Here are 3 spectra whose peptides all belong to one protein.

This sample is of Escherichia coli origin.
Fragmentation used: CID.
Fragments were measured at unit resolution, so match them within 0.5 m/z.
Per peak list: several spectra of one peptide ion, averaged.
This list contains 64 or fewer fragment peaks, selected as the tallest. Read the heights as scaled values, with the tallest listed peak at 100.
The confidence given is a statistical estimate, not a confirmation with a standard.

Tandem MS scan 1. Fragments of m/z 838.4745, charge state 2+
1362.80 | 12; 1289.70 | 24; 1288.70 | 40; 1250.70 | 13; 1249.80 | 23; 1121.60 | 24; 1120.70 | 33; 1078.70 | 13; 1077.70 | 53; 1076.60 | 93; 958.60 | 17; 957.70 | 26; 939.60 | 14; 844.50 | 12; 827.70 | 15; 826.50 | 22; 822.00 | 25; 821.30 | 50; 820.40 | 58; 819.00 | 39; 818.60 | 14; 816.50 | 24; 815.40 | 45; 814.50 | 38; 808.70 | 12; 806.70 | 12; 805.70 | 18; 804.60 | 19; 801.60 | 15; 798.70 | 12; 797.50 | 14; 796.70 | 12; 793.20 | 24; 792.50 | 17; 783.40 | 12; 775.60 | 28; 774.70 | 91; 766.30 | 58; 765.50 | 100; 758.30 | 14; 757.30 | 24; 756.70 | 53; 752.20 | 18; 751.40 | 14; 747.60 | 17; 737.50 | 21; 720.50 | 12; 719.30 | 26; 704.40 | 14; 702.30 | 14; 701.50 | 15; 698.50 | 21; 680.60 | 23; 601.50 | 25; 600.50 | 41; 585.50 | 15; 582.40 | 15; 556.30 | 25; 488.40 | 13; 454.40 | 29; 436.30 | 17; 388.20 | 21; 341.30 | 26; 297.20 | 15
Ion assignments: 388.20 y3; 600.50 y5; 747.60 y6; 844.50 y7; 957.70 y8; 1120.70 y9; 1249.80 y10; 1362.80 y11; 774.70 y13++; 556.30 b5; 719.30 b6; 1076.60 b9; 1288.70 b11; 582.40 y5-H2O; 826.50 y7-H2O; 939.60 y8-H2O; 297.20 b3-NH3; 814.50 b7-H2O; 765.50 b13++ or y13-H2O++; 958.60 y8 isotope; 1077.70 b9 isotope; 1121.60 y9 isotope; 1250.70 y10 isotope; 1289.70 b11 isotope
Match: KGQIEYIPFPDKLK (confident, 99%)

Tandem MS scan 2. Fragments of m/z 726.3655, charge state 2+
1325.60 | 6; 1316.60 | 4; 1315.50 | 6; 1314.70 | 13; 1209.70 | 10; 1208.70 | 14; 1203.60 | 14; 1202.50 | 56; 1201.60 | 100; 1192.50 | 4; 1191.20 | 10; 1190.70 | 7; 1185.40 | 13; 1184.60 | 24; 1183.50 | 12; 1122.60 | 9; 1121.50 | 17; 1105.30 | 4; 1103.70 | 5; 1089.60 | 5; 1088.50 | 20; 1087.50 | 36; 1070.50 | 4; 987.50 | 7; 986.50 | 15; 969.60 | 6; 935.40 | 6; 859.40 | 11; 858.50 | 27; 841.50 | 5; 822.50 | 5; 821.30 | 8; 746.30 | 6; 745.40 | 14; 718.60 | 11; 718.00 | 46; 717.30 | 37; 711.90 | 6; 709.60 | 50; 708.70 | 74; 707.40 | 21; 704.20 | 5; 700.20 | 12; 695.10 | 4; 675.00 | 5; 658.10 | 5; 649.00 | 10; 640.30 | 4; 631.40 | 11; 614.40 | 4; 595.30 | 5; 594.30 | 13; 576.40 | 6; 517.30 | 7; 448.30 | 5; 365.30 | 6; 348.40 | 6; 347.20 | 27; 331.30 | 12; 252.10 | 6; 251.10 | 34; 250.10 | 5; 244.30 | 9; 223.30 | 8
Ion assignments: 244.30 y2; 331.30 y3; 517.30 y5; 631.40 y6; 745.40 y7; 858.50 y8; 986.50 y9; 1087.50 y10; 1201.60 y11; 1314.70 y12; 658.10 y12++; 251.10 b2; 365.30 b3; 594.30 b5; 707.40 b6; 821.30 b7; 935.40 b8; 1121.50 b10; 1208.70 b11; 614.40 y6-NH3; 841.50 y8-NH3; 969.60 y9-NH3; 1070.50 y10-NH3; 1183.50 y11-H2O; 1184.60 y11-NH3; 649.00 y12-H2O++; 347.20 b3-H2O; 448.30 b4-H2O; 576.40 b5-H2O; 1190.70 b11-H2O; 223.30 a2; 717.30 p-H2O++; 595.30 b5 isotope; 746.30 y7 isotope; 859.40 y8 isotope; 987.50 y9 isotope; 1088.50 y10 isotope; 1122.60 b10 isotope; 1185.40 y11-NH3 isotope; 1202.50 y11 isotope; 1209.70 b11 isotope; 1315.50 y12 isotope
Match: HLNTQLNNGESPK (confident, 99%)

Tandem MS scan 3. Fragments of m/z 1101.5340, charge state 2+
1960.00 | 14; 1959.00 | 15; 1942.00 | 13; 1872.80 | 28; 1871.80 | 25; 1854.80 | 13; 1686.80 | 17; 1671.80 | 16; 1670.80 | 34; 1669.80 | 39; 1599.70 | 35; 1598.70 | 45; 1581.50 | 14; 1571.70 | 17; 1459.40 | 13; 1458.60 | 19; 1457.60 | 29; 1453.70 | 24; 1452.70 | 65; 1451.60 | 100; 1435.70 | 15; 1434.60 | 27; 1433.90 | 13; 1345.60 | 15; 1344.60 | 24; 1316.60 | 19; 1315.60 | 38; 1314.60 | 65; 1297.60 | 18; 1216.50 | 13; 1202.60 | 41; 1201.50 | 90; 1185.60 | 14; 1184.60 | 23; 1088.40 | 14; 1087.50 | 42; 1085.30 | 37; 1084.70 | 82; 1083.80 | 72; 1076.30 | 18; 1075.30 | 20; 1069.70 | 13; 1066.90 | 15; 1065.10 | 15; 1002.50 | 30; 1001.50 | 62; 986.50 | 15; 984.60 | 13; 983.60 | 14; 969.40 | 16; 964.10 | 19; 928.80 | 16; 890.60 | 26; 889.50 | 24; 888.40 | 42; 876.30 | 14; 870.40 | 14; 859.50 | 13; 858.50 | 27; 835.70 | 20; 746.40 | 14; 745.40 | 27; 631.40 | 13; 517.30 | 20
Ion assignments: 517.30 y5; 631.40 y6; 745.40 y7; 858.50 y8; 986.50 y9; 1087.50 y10; 1201.50 y11; 1314.60 y12; 1451.60 y13; 1598.70 y14; 1669.80 y15; 964.10 y18++; 888.40 b9; 1001.50 b10; 1216.50 b12; 1344.60 b13; 1457.60 b14; 1571.70 b15; 1871.80 b18; 1959.00 b19; 969.40 y9-NH3; 1184.60 y11-NH3; 1297.60 y12-NH3; 1434.60 y13-NH3; 870.40 b9-H2O; 1854.80 b18-NH3; 746.40 y7 isotope; 859.50 y8 isotope; 889.50 b9 isotope; 1002.50 b10 isotope; 1088.40 y10 isotope; 1185.60 y11-NH3 isotope; 1202.60 y11 isotope; 1315.60 y12 isotope; 1345.60 b13 isotope; 1435.70 y13-NH3 isotope; 1452.70 y13 isotope; 1458.60 b14 isotope; 1599.70 y14 isotope; 1670.80 y15 isotope; 1872.80 b18 isotope; 1960.00 b19 isotope
Match: GSMASVAFHLNTQLNNGESPK (confident, 99%)

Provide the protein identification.
ADP-L-glycero-D-manno-heptose-6-epimerase (hldD, P67910).

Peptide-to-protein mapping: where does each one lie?
GSMASVAFHLNTQLNNGESPK (179-199), HLNTQLNNGESPK (187-199), KGQIEYIPFPDKLK (256-269).

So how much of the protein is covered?
11% (35 of 310 residues).